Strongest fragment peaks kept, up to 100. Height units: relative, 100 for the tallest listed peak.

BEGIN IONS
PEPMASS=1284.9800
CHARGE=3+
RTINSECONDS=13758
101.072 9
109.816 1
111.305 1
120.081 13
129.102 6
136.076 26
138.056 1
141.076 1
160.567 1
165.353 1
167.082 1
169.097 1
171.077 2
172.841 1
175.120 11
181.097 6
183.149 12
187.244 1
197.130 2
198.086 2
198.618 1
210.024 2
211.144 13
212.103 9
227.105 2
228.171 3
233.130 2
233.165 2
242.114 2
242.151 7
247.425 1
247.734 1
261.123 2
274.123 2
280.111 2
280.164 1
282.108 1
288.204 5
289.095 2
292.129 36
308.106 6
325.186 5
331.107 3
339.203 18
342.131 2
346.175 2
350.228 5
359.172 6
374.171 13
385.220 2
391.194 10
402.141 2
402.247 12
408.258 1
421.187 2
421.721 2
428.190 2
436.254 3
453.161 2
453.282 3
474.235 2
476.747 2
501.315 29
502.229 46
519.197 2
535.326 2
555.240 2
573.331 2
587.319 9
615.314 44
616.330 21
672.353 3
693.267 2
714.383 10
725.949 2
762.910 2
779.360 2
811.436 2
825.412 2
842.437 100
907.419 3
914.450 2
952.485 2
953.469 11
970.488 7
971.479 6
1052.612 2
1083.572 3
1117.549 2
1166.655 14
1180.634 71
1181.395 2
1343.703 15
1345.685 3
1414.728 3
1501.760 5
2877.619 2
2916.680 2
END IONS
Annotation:
m/z 175.120: y1
m/z 288.204: y2
m/z 402.247: y3
m/z 501.315: y4
m/z 616.330: y5
m/z 842.437: y7
m/z 421.721: y7 2+
m/z 970.488: y8
m/z 1083.572: y9
m/z 1180.634: y10
m/z 1343.703: y11
m/z 672.353: y11 2+
m/z 1414.728: y12
m/z 1501.760: y13
m/z 391.194: b3
m/z 535.326: b9 2+
m/z 385.220: y3-NH3
m/z 825.412: y7-NH3
m/z 952.485: y8-H2O
m/z 953.469: y8-NH3
m/z 476.747: y8-H2O 2+
m/z 374.171: b3-NH3
m/z 502.229: b4-NH3
m/z 615.314: b5-NH3
m/z 714.383: b6-NH3
m/z 1052.612: b9-NH3
m/z 1166.655: b10-NH3
m/z 762.910: b13-NH3 2+
m/z 101.072: a1
m/z 183.149: PL-CO internal
m/z 211.144: PL internal
m/z 212.103: NP internal
m/z 227.105: PE internal
m/z 228.171: VK internal
m/z 233.130: YP-CO internal
m/z 242.151: QI internal
m/z 261.123: YP internal
m/z 280.111: FC(+57.02)-CO internal
m/z 289.095: QC(+57.02) internal
m/z 292.129: YQ internal
m/z 308.106: FC(+57.02) internal
m/z 325.186: PLN internal
m/z 339.203: PLQ internal
m/z 342.131: PED internal
m/z 359.172: PNF internal
m/z 436.254: PLQP internal
m/z 453.282: KPLN internal
m/z 555.240: PEDVN internal
m/z 779.360: PNFC(+57.02)FL internal
m/z 120.081: Imm-F
m/z 136.076: Imm-Y
Peptide call: QVYQIVKPLNPNFC(+57.02)FLQC(+57.02)TSAYPLQPEDVNLR with an M+1 precursor
Conf.: 0.70

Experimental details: The sample originates from Homo sapiens. Conditions of this sample: material: peripheral blood mononuclear cells; treatment: inflammatory stimulation plus dexamethasone; extract: cytoplasmic proteins. Enzyme: trypsin. MS/MS fragmentation: HCD.